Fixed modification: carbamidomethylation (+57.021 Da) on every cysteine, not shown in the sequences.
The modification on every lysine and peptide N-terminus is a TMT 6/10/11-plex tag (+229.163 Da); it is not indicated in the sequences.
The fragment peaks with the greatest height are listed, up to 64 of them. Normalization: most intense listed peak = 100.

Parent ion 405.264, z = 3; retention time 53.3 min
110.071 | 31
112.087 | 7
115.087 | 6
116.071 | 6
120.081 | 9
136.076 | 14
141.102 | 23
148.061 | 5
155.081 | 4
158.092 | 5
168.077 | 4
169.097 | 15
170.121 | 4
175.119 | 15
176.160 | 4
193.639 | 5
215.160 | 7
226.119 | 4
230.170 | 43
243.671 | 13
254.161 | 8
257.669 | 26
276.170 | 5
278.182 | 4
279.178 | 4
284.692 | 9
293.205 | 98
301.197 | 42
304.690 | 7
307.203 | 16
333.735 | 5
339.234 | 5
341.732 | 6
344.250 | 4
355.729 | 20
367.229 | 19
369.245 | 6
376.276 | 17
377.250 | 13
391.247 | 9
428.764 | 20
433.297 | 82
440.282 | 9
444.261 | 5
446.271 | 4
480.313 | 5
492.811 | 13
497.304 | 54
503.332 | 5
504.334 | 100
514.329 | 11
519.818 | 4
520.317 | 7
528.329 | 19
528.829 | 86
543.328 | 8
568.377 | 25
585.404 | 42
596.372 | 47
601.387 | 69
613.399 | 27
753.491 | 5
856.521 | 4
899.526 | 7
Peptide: RAGVPAGK, 99%
Mods: only the fixed ones
Explained intensity: 56%
Backbone bonds with an ion: 6 of 7
Stretches of unproven order: A2-G3
Explained peaks: 112.087 (immonium R-NH3) | 141.102 (PA-CO internal) | 169.097 (PA internal) | 193.639 (b1++) | 226.119 (PAG internal) | 230.170 (cleaved tag) | 257.669 (b3++) | 301.197 (y4++) | 307.203 (b4++) | 355.729 (b5++) | 376.276 (y1) | 391.247 (b6++) | 433.297 (y2) | 440.282 (b2-NH3) | 497.304 (b3-NH3) | 504.334 (y3) | 514.329 (b3) | 585.404 (a4) | 596.372 (b4-NH3) | 601.387 (y4) | 613.399 (b4)

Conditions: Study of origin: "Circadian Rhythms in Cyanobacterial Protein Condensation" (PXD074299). The sample under study is from Synechococcus elongatus PCC 7942 = FACHB-805. Experimental condition: strain: PCC 7942; time: dawn; extract: insoluble pellet fraction. Digestion enzyme: trypsin. The mass spectrometer used was Orbitrap Fusion Lumos, with HCD as the fragmentation method.